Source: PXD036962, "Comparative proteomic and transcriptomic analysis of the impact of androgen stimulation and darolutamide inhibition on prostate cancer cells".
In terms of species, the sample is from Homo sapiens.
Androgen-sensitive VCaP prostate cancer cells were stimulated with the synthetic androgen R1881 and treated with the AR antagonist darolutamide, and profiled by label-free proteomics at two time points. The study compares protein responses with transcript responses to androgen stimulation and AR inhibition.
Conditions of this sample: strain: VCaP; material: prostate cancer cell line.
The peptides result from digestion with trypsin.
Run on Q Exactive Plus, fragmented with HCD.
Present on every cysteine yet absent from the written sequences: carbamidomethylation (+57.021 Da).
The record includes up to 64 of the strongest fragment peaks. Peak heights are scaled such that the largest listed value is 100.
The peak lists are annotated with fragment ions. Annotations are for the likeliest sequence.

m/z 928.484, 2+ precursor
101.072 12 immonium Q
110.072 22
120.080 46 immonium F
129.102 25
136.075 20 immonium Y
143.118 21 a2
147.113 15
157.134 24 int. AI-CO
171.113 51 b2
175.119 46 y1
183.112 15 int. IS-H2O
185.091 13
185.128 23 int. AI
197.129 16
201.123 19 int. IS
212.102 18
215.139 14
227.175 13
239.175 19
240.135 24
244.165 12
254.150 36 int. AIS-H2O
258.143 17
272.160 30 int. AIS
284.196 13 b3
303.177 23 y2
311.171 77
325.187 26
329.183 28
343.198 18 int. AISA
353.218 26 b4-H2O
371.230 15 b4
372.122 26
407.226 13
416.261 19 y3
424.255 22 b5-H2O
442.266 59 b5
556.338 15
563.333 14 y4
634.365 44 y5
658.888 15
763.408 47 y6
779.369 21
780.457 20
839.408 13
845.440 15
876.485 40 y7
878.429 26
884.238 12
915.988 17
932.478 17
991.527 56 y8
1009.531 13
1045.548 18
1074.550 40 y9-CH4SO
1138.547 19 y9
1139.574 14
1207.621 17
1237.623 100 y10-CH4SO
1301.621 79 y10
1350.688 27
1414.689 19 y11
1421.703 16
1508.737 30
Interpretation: VAISAIYM[+15.9949]DLEAFLQR (confident)
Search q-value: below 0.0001
Residues whose order the peaks leave open: V1-A2